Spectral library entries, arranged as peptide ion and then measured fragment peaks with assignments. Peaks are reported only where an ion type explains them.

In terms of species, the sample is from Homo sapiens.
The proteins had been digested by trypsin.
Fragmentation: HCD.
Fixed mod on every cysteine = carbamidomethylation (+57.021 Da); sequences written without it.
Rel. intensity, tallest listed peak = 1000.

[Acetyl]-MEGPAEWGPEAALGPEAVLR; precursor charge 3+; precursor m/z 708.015
146.06=188 a1
155.08=156 internal GP
169.10=103 internal PA
171.11=68 internal LG
174.06=294 b1
175.12=153 y1
187.07=75 internal EG
199.11=87 internal PE-CO
226.12=109 internal GPA
227.10=156 internal PE
266.11=68 internal EGP-H2O
284.13=129 internal EGP
298.14=308 internal PAE
303.10=184 b2
355.16=215 internal EGPA
360.12=175 b3
387.27=61 y3
458.31=176 y4
528.21=71 b5
541.24=96 internal PAEWG
587.35=95 y5
684.41=489 y6
741.43=1000 y7
854.52=333 y8
925.55=195 y9
1222.69=100 y12
1279.71=78 y13
How sure: 99%